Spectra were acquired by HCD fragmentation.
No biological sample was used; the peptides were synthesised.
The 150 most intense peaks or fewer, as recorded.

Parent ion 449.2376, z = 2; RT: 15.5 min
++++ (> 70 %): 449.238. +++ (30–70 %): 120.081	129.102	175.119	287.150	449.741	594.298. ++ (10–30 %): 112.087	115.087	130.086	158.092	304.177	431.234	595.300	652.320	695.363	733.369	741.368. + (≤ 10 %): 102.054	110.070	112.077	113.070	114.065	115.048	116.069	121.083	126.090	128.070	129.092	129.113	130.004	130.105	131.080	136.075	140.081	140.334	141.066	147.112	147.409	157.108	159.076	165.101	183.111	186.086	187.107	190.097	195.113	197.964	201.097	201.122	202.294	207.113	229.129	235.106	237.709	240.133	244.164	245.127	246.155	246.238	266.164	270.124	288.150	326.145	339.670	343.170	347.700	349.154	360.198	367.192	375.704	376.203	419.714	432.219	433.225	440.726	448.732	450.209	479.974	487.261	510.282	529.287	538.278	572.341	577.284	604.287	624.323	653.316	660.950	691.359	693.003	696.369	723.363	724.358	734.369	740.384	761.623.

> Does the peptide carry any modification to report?
None.

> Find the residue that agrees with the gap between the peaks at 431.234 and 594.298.
Measured gap 163.064 versus residue mass 163.063: a match to tyrosine (Y).

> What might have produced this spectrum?
FRYANAR
Chance of being right: 99%

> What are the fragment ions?
112.087 immonium R-NH3
120.081 immonium F
121.083 immonium F 13C
129.113 immonium R
136.075 immonium Y
157.108 y1-H2O
158.092 y1-NH3
175.119 y1
186.086 internal AN
207.113 internal YA-CO
229.129 y2-NH3
235.106 internal YA
246.155 y2
287.150 b2-NH3
288.150 b2-NH3 13C
304.177 b2
343.170 y3-NH3
360.198 y3
367.192 y6-NH3^2
375.704 y6^2
376.203 y6^2 13C
431.234 y4
440.726 precursor-NH3^2
449.238 precursor^2
449.741 precursor^2 13C
510.282 a4
538.278 b4
594.298 y5
595.300 y5 13C
624.323 a5
652.320 b5
695.363 a6
696.369 a6 13C
723.363 b6
733.369 y6-NH3
734.369 y6-NH3 13C

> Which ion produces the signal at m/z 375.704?
m/z 375.704 is y6^2: the last 6 residues (RYANAR), charge 2+.